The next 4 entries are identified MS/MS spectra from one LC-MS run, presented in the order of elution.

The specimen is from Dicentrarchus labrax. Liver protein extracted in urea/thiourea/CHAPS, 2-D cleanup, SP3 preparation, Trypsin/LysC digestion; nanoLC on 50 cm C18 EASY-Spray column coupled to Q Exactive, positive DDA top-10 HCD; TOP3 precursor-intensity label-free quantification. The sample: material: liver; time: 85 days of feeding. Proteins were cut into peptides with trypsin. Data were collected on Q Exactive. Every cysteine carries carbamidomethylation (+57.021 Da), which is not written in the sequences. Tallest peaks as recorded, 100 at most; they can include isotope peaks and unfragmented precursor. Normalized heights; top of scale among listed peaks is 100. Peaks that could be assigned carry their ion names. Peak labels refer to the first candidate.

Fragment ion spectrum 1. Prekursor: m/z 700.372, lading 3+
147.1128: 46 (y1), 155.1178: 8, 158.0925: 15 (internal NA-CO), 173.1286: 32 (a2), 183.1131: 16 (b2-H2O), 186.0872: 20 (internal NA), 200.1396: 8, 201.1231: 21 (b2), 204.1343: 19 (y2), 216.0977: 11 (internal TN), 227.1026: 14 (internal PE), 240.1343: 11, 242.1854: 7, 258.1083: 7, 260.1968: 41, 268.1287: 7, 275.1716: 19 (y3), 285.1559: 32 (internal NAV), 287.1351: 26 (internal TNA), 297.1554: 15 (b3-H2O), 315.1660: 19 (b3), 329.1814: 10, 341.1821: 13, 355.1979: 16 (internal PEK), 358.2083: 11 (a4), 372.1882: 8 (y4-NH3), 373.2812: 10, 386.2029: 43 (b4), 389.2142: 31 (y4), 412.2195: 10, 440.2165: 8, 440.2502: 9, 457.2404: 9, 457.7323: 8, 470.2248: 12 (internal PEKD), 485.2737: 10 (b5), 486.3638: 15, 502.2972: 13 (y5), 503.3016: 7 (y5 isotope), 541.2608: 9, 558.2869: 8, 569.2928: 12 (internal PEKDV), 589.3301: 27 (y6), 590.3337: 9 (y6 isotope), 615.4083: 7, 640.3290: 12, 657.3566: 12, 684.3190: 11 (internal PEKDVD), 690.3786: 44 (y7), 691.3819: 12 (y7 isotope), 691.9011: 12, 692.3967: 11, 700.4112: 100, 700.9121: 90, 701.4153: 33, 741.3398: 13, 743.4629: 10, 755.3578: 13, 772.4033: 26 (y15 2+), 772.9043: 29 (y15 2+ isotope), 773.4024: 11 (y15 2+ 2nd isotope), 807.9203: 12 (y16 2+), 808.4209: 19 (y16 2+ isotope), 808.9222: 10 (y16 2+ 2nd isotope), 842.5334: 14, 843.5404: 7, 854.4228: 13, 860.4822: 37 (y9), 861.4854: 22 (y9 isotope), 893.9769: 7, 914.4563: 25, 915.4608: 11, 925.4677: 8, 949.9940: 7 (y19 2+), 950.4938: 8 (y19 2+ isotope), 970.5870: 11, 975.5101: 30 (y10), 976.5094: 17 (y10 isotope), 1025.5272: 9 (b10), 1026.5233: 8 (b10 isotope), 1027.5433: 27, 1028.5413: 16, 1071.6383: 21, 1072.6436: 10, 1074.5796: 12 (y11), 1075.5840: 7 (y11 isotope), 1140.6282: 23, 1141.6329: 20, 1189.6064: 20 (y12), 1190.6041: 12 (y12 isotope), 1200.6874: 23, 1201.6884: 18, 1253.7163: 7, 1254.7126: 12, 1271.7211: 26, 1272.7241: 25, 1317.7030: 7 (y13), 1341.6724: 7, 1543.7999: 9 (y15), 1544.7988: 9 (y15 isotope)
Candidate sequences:
  VTNAVAPEKDVDGLTSINAGK 99%
Bond coverage: 17 of 20; Precursor neutral mass: 2098.094 Da; Stretches of unproven order: V1-T2, P7-E8, G13-L14
Likely also present: KAETQVQELLLK, charge 2, m/z 700.41; its peaks: 200.1396 is b2, 260.1968 is y2, 329.1814 is b3, 373.2812 is y3, 486.3638 is y4, 558.2869 is b5, 615.4083 is y5, 657.3566 is b6, 743.4629 is y6, 842.5334 is y7, 914.4563 is b8, 970.5870 is y8, 1027.5433 is b9, 1071.6383 is y9, 1140.6282 is b10, 1200.6874 is y10, 1253.7163 is b11, 1271.7211 is y11

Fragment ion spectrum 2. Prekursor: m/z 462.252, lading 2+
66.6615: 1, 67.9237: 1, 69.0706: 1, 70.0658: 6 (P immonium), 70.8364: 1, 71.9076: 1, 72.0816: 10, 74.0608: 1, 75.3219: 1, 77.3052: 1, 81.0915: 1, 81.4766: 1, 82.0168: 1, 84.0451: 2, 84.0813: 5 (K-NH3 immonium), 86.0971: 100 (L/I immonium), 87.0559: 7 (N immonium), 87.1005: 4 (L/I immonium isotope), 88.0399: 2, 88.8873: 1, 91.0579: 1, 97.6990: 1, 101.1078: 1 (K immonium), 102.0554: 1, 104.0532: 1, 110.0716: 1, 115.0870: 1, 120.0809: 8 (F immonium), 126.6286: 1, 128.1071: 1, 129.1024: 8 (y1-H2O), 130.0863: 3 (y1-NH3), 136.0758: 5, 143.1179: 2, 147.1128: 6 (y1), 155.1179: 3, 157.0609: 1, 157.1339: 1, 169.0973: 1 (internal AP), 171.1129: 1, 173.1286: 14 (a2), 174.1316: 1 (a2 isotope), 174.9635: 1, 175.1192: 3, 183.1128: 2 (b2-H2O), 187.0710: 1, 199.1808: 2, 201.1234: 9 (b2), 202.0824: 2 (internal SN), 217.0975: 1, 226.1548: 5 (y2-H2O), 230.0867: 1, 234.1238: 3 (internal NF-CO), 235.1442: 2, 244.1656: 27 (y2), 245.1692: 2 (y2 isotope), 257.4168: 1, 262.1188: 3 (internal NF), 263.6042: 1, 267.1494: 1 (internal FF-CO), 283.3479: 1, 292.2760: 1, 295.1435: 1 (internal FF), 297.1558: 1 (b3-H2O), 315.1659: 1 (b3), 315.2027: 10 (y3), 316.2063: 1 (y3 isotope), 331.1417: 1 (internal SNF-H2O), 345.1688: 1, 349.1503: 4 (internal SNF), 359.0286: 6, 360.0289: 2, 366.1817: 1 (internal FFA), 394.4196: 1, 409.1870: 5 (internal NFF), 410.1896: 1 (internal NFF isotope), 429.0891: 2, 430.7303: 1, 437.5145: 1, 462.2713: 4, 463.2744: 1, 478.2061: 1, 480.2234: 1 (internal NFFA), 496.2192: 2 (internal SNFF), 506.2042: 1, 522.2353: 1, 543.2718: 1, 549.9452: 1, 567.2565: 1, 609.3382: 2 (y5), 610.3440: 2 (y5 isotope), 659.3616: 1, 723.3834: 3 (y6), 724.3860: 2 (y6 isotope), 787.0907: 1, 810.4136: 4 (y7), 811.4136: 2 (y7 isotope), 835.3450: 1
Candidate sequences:
  LSNFFAPK 99%
Bond coverage: 6 of 7; Precursor neutral mass: 922.489 Da; Stretches of unproven order: none

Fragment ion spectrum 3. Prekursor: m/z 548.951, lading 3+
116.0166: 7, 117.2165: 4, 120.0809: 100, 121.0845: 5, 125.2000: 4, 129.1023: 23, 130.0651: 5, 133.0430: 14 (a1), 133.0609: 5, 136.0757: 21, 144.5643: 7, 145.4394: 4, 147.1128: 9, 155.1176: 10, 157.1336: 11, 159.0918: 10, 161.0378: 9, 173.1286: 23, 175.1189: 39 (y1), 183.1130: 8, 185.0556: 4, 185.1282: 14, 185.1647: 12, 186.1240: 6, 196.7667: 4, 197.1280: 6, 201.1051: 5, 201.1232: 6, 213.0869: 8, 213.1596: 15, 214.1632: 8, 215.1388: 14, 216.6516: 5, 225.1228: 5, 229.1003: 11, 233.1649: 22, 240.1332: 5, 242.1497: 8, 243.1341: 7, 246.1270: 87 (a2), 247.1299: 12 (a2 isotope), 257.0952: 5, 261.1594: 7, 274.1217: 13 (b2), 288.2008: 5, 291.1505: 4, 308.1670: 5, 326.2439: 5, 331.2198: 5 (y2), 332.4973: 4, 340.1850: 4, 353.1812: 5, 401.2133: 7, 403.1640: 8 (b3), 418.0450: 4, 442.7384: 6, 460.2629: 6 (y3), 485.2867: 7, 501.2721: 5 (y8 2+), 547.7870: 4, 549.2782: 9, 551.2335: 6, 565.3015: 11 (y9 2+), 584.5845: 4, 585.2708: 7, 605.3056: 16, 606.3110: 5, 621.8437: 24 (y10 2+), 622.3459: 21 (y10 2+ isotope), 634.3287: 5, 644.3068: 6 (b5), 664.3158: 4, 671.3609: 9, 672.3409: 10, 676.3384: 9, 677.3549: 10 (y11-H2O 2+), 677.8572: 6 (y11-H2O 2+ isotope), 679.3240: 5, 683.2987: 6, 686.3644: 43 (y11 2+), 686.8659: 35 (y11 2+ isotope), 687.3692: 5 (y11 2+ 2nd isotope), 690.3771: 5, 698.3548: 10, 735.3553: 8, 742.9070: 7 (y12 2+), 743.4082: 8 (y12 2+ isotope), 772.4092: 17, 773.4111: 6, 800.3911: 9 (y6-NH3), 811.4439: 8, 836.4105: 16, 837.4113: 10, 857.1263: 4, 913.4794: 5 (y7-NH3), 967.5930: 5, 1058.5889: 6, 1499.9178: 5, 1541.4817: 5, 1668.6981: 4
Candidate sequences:
  CLELQALLEDERR 99%
Bond coverage: 8 of 12; Precursor neutral mass: 1643.831 Da; Stretches of unproven order: A6-D10

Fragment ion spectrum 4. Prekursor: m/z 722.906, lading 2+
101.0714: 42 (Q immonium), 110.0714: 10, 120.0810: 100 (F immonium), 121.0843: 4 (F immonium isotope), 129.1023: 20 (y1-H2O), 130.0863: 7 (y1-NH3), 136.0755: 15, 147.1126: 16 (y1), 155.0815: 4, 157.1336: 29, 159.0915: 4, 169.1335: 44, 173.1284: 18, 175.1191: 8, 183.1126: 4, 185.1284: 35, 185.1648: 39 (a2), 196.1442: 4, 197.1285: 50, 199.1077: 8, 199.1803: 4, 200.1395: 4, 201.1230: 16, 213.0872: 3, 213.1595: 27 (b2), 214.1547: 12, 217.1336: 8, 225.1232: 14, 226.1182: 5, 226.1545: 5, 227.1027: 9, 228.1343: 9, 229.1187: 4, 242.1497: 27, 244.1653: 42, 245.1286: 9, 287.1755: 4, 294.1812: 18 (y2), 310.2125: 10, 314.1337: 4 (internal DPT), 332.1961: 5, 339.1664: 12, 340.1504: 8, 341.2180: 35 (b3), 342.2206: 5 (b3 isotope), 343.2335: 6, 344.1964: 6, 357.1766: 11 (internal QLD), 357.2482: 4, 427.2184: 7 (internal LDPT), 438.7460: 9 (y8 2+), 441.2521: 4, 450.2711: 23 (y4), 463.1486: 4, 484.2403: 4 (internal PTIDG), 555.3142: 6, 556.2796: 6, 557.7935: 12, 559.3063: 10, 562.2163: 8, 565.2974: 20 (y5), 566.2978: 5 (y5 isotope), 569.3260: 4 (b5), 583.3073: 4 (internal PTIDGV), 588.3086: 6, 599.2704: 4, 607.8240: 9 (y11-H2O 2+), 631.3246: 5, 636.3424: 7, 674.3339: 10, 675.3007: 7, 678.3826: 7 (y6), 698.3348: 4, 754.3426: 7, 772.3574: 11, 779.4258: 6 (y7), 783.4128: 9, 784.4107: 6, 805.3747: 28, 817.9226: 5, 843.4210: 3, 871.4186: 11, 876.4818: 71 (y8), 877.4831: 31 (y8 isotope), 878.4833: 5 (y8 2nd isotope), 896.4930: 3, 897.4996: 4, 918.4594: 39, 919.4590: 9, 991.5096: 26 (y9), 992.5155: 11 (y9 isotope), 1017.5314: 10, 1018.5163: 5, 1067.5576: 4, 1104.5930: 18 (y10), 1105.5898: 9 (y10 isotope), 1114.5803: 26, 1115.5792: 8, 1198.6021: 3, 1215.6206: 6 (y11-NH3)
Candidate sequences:
  VLQLDPTIDGVFK 99%
Bond coverage: 10 of 12; Precursor neutral mass: 1443.797 Da; Stretches of unproven order: V1-L2, G10-V11